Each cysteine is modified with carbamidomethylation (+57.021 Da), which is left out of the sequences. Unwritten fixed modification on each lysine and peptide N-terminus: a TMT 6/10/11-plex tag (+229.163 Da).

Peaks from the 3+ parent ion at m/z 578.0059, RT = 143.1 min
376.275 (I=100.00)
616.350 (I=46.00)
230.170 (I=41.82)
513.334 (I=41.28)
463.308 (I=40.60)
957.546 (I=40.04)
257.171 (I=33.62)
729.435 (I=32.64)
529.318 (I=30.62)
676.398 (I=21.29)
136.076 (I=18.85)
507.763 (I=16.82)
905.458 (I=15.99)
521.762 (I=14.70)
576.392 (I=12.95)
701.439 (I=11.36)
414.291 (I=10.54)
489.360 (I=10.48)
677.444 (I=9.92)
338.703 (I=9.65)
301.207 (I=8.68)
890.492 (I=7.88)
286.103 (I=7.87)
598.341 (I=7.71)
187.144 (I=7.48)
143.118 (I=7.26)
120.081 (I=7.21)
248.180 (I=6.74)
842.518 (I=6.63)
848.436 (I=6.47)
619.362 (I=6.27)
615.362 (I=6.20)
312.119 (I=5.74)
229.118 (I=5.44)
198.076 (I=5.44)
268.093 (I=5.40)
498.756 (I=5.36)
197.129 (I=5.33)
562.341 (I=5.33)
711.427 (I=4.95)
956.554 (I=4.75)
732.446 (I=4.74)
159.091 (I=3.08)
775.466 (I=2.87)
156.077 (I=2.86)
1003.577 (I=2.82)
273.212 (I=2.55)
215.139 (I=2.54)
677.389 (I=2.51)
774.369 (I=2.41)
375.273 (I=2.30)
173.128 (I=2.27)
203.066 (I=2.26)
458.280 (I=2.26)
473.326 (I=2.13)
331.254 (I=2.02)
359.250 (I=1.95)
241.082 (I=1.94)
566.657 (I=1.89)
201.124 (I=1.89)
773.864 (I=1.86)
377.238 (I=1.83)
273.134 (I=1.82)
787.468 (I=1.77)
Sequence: ALN[Deamidated]SIIDVYHK (confidence 99%)
Mods: deamidation on N3; Chemical formula: C74[13C]8H132N16[15N]2O22; Bond coverage: 10 of 10; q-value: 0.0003; Taxon: Homo sapiens; Neutral mass: 1730.996 Da
Fragment assignments: imm(Y) (136.076); int SI-CO (173.128); int SI (201.124); int N[Deamidated]S (203.066); int LN[Deamidated] (229.118); intact tag (230.170); y2^2 (257.171); a1 (273.212); b1 (301.207); y3^2 (338.703); y1-NH3 (359.250); y1 (376.275); b2 (414.291); y2 (513.334); b3 (529.318); b4-H2O (598.341); b4 (616.350); y3 (676.398); a5 (701.439); b5-H2O (711.427); b5 (729.435); y4 (775.466); b6 (842.518); y5 (890.492); b7 (957.546); y6 (1003.577)

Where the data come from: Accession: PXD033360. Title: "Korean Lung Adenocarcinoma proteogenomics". organism=Homo sapiens. Recorded for this sample: material: lung tissue; clinical group: never-smoker lung adenocarcinoma without EGFR or ALK alteration; extract: tryptic peptides, high-pH reversed-phase fraction, global proteome; fraction: 12. The digestion used trypsin. Which instrument and fragmentation? Q Exactive and HCD.